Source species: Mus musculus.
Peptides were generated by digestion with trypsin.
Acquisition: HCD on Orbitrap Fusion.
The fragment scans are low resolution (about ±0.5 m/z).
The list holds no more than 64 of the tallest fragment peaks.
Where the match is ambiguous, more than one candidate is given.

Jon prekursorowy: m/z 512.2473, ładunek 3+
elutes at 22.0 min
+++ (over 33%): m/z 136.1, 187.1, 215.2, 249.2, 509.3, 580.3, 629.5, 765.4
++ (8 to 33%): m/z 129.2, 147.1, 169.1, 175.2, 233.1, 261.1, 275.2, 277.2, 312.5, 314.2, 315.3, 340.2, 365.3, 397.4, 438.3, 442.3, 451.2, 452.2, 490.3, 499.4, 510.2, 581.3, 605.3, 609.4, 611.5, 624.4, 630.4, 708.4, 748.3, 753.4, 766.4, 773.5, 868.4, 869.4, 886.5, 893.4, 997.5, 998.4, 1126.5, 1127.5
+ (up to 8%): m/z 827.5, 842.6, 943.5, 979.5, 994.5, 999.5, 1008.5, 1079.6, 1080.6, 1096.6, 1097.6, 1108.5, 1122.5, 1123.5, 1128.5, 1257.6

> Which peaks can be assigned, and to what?
175.2 y1+, 187.1 a2+, 215.2 b2+, 314.2 b3+, 365.3 y3+, 438.3 y9-H2O++, 442.3 a5+, 452.2 y4+, 509.3 y5+, 510.2 y5+ 13C, 580.3 y6+, 581.3 y6+ 13C, 611.5 y13++, 624.4 b7-H2O+, 708.4 y7+, 753.4 b8-NH3+, 765.4 y8+, 766.4 y8+ 13C, 827.5 b9+, 893.4 y9+, 994.5 y10+, 1008.5 b11-H2O+, 1122.5 y12+, 1123.5 y12+ 13C

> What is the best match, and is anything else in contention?
VDVVGATQGQAGSCSR [confident, 99%]

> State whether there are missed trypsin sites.
No missed cleavages.

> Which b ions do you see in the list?
b2, b3 and b9.

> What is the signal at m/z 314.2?
m/z 314.2 corresponds to b3+, i.e. the first 3 residues (VDV), charge 1+.

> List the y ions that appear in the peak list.
y1, y3, y4, y5, y6, y7, y8, y9, y10, y12 and y13.